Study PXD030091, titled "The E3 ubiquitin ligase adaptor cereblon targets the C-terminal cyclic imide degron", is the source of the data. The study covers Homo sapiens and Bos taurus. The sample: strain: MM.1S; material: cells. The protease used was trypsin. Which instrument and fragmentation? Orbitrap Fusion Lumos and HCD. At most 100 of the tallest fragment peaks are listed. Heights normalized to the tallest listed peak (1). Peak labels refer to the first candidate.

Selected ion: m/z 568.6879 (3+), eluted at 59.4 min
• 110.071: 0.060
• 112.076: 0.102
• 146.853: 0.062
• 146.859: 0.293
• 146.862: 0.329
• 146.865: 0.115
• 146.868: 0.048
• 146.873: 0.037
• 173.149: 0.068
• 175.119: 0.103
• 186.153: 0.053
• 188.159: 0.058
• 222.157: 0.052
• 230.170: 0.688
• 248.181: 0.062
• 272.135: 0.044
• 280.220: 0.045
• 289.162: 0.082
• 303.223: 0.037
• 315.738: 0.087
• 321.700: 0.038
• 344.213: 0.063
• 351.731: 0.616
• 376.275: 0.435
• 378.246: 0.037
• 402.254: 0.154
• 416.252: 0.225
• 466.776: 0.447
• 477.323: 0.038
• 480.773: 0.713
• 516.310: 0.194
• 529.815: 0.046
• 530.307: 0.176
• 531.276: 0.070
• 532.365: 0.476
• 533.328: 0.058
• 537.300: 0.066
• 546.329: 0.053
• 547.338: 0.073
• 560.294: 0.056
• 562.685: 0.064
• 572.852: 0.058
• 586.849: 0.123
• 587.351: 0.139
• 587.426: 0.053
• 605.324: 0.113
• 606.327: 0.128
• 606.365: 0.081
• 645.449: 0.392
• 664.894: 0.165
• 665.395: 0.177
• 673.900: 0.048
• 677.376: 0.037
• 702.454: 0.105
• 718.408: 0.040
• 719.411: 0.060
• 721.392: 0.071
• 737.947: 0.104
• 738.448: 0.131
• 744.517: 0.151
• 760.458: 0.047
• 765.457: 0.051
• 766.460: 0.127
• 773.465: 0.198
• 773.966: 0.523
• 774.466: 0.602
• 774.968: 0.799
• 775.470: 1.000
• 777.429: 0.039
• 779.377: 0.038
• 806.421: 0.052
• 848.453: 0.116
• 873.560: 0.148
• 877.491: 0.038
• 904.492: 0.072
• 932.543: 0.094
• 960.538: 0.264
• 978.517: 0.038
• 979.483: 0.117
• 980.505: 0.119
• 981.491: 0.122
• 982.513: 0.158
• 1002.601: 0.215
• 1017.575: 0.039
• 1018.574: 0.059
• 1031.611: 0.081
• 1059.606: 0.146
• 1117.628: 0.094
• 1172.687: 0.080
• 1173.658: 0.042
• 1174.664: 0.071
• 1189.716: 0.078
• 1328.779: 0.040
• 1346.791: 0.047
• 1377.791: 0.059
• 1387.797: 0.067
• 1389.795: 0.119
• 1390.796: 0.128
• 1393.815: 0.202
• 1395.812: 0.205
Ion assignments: 175.119 y1 +R | 744.517 y4 +VLK[TMT6plex] | 873.560 y5 +E | 1002.601 y6 +E | 1117.628 y7 +D | 587.426 b1 +[TMT6plex]-K[TMT6plex] | 702.454 b2 +D | 351.731 b2(2+) | 416.252 b3(2+) +E | 960.538 b4 +E | 480.773 b4(2+) | 1059.606 b5 +V | 530.307 b5(2+) | 1172.687 b6 +L | 586.849 b6(2+) | 932.543 a4 | 1031.611 a5 | 562.685 precursor-H2O(3+) | 230.170 tag ion | 587.351 b6(2+)+i
Proposed peptide: [TMT6plex]-K[TMT6plex]DEEVLK[TMT6plex]R
Reliability: 0.75